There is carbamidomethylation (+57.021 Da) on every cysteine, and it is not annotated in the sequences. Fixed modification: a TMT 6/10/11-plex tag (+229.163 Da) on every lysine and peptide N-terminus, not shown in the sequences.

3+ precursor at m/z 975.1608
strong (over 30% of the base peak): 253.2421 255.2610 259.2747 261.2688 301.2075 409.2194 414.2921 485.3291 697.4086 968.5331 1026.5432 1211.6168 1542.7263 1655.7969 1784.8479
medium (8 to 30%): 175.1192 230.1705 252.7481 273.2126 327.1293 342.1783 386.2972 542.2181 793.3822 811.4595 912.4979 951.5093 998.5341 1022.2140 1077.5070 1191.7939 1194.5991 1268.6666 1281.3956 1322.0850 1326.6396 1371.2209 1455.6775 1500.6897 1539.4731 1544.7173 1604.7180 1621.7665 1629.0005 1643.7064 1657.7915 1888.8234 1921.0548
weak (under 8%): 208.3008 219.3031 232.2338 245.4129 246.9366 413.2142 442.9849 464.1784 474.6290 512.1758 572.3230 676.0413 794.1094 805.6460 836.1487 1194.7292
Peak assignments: y1 +R = 175.12; y3 +AY = 409.22; y6 +SKD = 968.53; y8 +QD = 1211.62; y9 +D = 1326.64; y10 +E = 1455.68; y11 +S = 1542.73; y12 +I = 1655.80; y13 +E = 1784.85; b1 +A = 301.21; b2 +I = 414.29; b3 +A = 485.33; b5 +PD = 697.41; b6 +N = 811.46; b7 +T = 912.50; b8 +N = 1026.54; b10 +IE = 1268.67; y6-NH3 = 951.51; y8-NH3 = 1194.60; a1 = 273.21; a2 = 386.30; internal-PDN = 327.13; internal-PDNTN = 542.22; intact tag = 230.17
Candidate sequences: {"AIAPDNTNIEISEDQDSKDAYR": "firm"}
Molecular formula: C118[13C]8H201N31[15N]2O46 | Calculated mass: 2922.4613 Da | Precursor error: -0.2 ppm | Protein's organism: Mytilus galloprovincialis

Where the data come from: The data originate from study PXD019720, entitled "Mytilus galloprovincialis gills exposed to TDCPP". Species: Mytilus galloprovincialis. Sample conditions: run type: fraction series; material: gills; mixed conditions: control, solvent control (acetone) and TDCPP 10 µg/L at 7 and 28 days; extract: high pH reversed-phase peptide fraction; fraction: fraction 2. Proteolytic enzyme: trypsin. Instrument for these spectra: LTQ Orbitrap Elite.